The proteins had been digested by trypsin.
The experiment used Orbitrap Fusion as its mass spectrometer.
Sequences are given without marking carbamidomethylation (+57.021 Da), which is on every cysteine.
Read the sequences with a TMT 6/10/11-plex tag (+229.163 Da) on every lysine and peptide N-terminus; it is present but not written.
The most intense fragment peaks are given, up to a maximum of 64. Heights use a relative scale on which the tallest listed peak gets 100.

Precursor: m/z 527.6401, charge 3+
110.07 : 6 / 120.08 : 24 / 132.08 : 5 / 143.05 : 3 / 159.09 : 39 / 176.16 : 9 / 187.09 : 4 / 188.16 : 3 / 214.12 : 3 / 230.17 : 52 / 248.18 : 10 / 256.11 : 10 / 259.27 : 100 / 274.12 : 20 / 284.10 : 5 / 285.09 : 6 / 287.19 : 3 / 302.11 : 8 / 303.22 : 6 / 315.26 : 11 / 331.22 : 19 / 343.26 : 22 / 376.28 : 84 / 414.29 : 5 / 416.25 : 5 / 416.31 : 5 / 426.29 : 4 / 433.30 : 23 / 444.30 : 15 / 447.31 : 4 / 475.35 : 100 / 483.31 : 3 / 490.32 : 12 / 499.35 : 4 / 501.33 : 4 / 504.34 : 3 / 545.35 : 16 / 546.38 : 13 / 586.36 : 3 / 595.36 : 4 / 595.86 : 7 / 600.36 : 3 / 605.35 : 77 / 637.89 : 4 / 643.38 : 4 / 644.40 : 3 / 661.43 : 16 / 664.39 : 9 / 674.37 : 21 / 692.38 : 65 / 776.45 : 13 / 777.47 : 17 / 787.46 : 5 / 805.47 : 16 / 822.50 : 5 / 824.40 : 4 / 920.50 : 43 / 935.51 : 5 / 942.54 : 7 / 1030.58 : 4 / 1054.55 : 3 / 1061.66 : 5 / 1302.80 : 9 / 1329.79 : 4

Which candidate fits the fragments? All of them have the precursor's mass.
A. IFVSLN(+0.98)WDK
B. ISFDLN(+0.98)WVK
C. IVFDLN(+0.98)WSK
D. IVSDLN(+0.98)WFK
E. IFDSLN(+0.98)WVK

Best fit: E

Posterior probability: 99%
Labelled peaks: [(475.35, "y2+"), (376.28, "y1+"), (605.35, "b3+"), (692.38, "b4+"), (230.17, "tag ion"), (920.50, "b6+"), (159.09, "imm. W"), (120.08, "imm. F"), (343.26, "b1+"), (674.37, "b4-H2O+"), (274.12, "int(N(+0.98)W-CO)"), (331.22, "y3++"), (777.47, "a5+"), (805.47, "b5+"), (661.43, "y3+"), (776.45, "y4+"), (490.32, "b2+"), (315.26, "a1+"), (664.39, "a4+"), (302.11, "int(N(+0.98)W)"), (787.46, "b5-H2O+"), (644.40, "y3-NH3+")]